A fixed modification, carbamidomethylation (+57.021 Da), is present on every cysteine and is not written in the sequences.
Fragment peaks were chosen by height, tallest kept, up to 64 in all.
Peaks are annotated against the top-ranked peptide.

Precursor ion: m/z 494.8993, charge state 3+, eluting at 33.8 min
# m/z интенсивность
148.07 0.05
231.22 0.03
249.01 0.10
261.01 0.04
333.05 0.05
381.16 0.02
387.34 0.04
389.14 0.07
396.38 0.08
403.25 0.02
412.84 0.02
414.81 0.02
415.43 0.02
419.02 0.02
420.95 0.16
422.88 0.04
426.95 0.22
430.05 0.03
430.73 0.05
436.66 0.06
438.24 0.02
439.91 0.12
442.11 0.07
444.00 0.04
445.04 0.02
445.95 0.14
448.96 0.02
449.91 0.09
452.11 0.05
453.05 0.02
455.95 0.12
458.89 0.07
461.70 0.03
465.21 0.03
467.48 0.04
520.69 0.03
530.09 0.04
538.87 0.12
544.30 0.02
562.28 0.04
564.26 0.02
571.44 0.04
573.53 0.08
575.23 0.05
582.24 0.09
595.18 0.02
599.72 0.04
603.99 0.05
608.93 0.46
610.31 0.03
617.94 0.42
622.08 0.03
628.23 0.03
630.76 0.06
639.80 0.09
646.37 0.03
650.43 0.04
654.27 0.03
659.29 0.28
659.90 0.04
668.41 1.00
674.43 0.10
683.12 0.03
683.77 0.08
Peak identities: 148.07 y1 +E; 249.01 y2 +T; 562.28 b5; 396.38 b7^2+ +TQ; 445.95 b8^2+ +V; 538.87 b10^2+ +AD; 582.24 b11^2+ +S; 617.94 b12^2+ +A; 668.41 b13^2+ +T; 639.80 y12-H2O^2+; 608.93 b12-H2O^2+; 659.29 b13-H2O^2+
Top hit: VSHTHTQVADSATE (confidence 0.99)
Calculated mass: 1481.6746 Da | Precursor error: +1.0 ppm | Intensity explained: 53% | Protein match: Zinc homeostasis factor 1 (zhf1, O13918) | Protein positions: 176-189

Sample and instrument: Biological source: Schizosaccharomyces pombe OY26. The study compares proteases alternative to trypsin (elastase, AspN, GluC, chymotrypsin, proteinase K), alone or in sequential digestion with trypsin, for protein identification and sequence coverage in fission yeast whole cell lysates. The runs deposited here are replicate digests of one lysate with AspN or GluC. Sample details: strain: oy26; material: whole cell lysate; extract: in-gel digest with GluC. Proteolysis was carried out with Glu-C. The fragmentation method was CID, and the measurements were made on LTQ Orbitrap Elite. Fragments were measured at unit resolution, so match them within 0.5 m/z.